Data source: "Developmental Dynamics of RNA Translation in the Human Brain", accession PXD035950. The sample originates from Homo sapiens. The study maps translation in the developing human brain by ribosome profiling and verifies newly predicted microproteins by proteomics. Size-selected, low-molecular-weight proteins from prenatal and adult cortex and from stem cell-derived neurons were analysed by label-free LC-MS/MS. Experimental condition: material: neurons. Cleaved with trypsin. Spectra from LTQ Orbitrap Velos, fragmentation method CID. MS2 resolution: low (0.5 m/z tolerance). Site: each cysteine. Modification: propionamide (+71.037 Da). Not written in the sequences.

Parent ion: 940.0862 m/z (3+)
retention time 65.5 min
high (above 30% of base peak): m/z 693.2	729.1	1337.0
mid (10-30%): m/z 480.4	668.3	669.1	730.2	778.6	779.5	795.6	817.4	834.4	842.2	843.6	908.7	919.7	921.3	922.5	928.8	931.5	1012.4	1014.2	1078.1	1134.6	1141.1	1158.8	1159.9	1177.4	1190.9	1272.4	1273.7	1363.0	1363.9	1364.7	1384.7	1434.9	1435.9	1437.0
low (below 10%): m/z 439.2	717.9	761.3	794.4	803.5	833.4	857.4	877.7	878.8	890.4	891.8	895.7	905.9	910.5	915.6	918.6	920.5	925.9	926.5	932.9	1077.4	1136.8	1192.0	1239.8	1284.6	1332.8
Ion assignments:
795.6: y6
910.5: y7 +D
1136.8: y9 +PE
1384.7: y11 +PE(+21.98)
693.2: y11^2
480.4: b4
779.5: b7 +PTT
439.2: b8^2 +P
1434.9: b12
842.2: b14^2 +PE(+21.98)
1077.4: b18^2
1272.4: b21^2 +NLY
1337.0: b22^2 +E
778.6: y6-NH3
1190.9: b20^2 or b10
1435.9: b12+i
Ranking: {"RPPEPTTPWQEDPEPEDENLYEK and a sodium ion in place of a proton (+21.982 Da), position not fixed by the fragments": 0.90}
Precursor neutral mass: 2817.237 Da